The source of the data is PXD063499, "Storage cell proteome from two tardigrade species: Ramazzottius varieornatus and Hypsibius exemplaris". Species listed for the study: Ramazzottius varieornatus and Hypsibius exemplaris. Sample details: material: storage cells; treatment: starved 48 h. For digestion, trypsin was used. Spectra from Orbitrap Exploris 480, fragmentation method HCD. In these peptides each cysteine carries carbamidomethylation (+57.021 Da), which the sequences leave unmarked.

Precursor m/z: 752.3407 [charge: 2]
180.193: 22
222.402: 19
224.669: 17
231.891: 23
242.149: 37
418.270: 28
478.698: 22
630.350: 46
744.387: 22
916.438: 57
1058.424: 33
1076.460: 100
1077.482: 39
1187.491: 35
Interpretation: ADIQCGDNPDGTLK - high
Molecular formula: C60H98N18O25S | Bonds covered: 5 of 13 | From protein: Filamin-A (BV898_02899, A0A1W0X6M3) | Organism: Hypsibius exemplaris | Neutral mass: 1502.667 Da
Peak assignments:
180.193: 22 (unassigned)
222.402: 19 (unassigned)
224.669: 17 (unassigned)
231.891: 23 (unassigned)
242.149: 37 (IQ internal)
418.270: 28 (y4+)
478.698: 22 (unassigned)
630.350: 46 (y6+)
744.387: 22 (y7+)
916.438: 57 (y9+)
1058.424: 33 (unassigned)
1076.460: 100 (y10+)
1077.482: 39 (unassigned)
1187.491: 35 (y11-NH3+)